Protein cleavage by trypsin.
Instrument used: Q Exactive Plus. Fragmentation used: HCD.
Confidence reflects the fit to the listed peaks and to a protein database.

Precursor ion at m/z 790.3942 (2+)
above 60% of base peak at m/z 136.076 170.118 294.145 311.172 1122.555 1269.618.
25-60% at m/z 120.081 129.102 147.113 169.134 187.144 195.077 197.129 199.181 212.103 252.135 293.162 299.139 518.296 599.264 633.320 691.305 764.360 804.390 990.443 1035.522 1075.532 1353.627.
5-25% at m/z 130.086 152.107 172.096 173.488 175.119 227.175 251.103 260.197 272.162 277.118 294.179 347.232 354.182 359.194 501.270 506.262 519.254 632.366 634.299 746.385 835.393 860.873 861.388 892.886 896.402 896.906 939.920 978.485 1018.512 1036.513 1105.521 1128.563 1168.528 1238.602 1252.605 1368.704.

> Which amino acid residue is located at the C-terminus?
Lysine (K).

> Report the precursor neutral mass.
Applying (m/z − 1.00728) × 2 yields 1578.774 Da.

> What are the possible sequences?
NPVFSGK[+86.0368]MDGNSLK
Posterior probability: 0.90

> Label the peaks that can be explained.
120.081 imm(F), 129.102 y1-18, 130.086 y1-17, 147.113 y1, 169.134 int PV-28, 195.077 b2-17, 197.129 int PV, 212.103 b2, 260.197 y2, 272.162 int GK[+86.0368], 293.162 b3-18, 294.145 b3-17, 311.172 b3, 347.232 y3, 359.194 int SGK[+86.0368], 501.270 y5-17, 506.262 int FSGK[+86.0368], 518.296 y5, 633.320 y6, 764.360 y7, 978.485 y8, 1035.522 y9, 1105.521 y10-17, 1122.555 y10, 1252.605 y11-17, 1269.618 y11, 1368.704 y12

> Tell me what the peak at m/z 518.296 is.
The peak at m/z 518.296 comes from y5, that is, the last 5 residues (GNSLK), charge 1+.